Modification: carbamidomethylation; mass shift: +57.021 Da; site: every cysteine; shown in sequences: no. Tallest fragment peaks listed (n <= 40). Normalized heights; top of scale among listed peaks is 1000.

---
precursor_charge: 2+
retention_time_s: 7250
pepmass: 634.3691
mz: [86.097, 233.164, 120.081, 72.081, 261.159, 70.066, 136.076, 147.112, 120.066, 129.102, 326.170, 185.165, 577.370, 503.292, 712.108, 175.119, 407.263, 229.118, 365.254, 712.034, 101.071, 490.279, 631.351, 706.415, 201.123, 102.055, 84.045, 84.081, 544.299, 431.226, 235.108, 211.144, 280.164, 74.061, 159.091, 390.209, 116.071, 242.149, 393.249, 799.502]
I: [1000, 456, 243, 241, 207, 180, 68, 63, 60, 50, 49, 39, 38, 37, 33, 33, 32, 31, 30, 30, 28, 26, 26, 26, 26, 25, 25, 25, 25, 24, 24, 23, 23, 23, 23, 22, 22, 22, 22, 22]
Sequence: IFSTLEGIFLK (0.98)
PTMs: none; Matched intensity: 66%; Bonds covered: 5 of 10; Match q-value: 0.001; Protein: histidine--tRNA ligase (CNAG_01544, J9VYL9); Taxon: Cryptococcus neoformans; Order not fixed by the main ion series: I1-F2, S3-L5, G7-I8, F9-L10
Peaks accounted for:
74.061	immonium T
84.045	immonium E-18
84.081	immonium K-17
86.097	immonium L/I
102.055	immonium E
120.081	immonium F
129.102	y1-18
147.112	y1
233.164	a2
235.108	int FS
261.159	b2
407.263	y3
431.226	b4-18
577.370	y5
706.415	y6

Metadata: The sample derives from Cryptococcus neoformans VNI. Experimental condition: strain: clinical isolate 2807 (VNI); material: cytoplasmic protein extract of yeast cells; medium: minimal medium. Digestion was done with trypsin. Source instrument: Q Exactive HF.